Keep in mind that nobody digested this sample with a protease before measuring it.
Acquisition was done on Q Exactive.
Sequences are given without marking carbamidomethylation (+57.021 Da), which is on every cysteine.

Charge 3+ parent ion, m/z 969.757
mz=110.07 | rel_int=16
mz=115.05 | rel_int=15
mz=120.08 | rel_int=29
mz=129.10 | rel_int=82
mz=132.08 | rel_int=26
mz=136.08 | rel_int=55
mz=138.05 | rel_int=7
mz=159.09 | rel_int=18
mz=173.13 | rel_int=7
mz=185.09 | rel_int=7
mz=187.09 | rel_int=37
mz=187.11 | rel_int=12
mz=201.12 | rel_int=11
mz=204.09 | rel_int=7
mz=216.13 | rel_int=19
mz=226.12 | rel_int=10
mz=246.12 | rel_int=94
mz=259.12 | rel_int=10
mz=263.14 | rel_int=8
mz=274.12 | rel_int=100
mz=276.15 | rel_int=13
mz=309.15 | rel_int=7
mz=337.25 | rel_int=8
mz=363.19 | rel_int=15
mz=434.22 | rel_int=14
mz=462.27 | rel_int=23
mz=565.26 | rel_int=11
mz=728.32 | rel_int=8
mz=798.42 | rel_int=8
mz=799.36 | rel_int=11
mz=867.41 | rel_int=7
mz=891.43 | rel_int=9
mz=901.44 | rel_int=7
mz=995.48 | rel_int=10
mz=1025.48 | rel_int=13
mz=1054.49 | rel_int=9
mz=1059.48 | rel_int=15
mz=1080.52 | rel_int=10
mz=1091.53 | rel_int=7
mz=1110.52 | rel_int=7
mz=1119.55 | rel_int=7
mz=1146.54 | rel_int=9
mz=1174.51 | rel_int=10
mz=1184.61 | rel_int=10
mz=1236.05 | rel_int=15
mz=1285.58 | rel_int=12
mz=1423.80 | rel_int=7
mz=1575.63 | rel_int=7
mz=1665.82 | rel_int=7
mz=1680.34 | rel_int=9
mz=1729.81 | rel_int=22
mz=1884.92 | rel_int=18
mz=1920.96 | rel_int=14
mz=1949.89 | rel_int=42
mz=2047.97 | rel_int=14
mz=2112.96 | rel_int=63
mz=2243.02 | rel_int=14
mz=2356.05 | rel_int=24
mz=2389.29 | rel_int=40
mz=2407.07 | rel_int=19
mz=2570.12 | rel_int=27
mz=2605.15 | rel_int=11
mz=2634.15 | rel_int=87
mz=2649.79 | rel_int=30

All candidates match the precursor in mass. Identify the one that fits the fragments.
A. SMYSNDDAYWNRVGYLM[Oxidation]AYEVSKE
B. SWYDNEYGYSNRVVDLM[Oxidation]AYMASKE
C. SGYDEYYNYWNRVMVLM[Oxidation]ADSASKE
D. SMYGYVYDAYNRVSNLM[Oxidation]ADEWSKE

Selected: B, SWYDNEYGYSNRVVDLM[Oxidation]AYMASKE. Matching b and y ions: 3 for A, 15 for B, 4 for C and 2 for D.

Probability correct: 0.99
Fragment annotation:
276.15	y2
363.19	y3
434.22	y4
565.26	y5
728.32	y6
799.36	y7
1059.48	y9
1174.51	y10
1729.81	y15
1949.89	y17
2112.96	y18
2356.05	y20
1236.05	y21++
2634.15	y22
274.12	b2
995.48	y9-CH4SO
1665.82	y15-CH4SO
2407.07	y21-CH4SO
2570.12	y22-CH4SO
246.12	a2
216.13	int. SK
136.08	immonium Y
159.09	immonium W